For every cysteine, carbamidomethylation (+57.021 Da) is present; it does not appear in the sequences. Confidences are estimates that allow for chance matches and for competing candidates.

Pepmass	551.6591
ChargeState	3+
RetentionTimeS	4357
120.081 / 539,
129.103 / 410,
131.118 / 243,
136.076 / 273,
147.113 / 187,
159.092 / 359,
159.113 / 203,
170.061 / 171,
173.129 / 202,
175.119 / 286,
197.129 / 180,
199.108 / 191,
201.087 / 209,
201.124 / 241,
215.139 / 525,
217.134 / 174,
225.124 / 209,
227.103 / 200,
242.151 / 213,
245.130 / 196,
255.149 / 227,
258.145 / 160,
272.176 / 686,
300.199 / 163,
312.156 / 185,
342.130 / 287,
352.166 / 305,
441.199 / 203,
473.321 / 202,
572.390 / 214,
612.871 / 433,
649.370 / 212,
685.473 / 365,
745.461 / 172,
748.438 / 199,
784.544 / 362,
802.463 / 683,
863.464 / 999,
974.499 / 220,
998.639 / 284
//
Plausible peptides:
1. ELSVPEDVVIVGIKR [50%]
2. ELSVPEDVVIVGLKR [50%]
Mass alone cannot separate the I and L versions.
Observed mass: 1651.955 Da
Interpreted peaks, taking the likeliest candidate: 175.119: y1, 473.321: y4, 572.390: y5, 685.473: y6, 784.544: y7, 998.639: y9, 612.871: y11^2+, 225.124: b2-18, 312.156: b3-18, 215.139: a2, 342.130: int. PED, 441.199: int. VPED

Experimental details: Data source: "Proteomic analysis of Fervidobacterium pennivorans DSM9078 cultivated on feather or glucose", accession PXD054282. The sample material stems from Fervidobacterium pennivorans DSM 9078. Experimental condition: strain: DSM 9078; genome: CP003260. The proteins underwent trypsin digestion. Spectrometer: Orbitrap Exploris 480.